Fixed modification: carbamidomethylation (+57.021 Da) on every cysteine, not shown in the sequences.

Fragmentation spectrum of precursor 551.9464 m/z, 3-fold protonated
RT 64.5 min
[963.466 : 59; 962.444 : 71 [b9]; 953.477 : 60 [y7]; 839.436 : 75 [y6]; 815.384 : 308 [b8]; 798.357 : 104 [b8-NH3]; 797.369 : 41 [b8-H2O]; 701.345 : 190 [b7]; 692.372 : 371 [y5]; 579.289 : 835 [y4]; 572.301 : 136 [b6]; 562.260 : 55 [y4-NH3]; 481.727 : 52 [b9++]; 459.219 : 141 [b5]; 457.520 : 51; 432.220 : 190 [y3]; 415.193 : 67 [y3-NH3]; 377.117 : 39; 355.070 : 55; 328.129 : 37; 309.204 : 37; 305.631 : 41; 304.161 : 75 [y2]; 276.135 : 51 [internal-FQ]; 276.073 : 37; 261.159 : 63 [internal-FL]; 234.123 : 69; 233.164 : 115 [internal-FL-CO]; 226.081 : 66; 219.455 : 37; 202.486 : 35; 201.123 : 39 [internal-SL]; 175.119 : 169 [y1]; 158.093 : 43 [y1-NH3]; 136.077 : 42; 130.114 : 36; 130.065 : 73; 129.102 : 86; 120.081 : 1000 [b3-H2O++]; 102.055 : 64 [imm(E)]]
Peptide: KGADSLENFLFQER (prob. 0.99)
Mods: none
Molecular formula: C73H112N20O24
Matched intensity: 84%
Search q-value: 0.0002
Protein: ATP-dependent RNA helicase DDX3Y (Ddx3y, Q62095)
Protein positions: 451-464
Protein's organism: Mus musculus
Stretches of unproven order: K1-S5

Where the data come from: Species sampled: Mus musculus. Sample details: strain: E14 mouse embryonic stem cells; material: cell lysate; genotype: stable expression of human PADI4; extract: cyclic peptide pull-down. Enzyme: trypsin. Spectra from Q Exactive, fragmentation method HCD.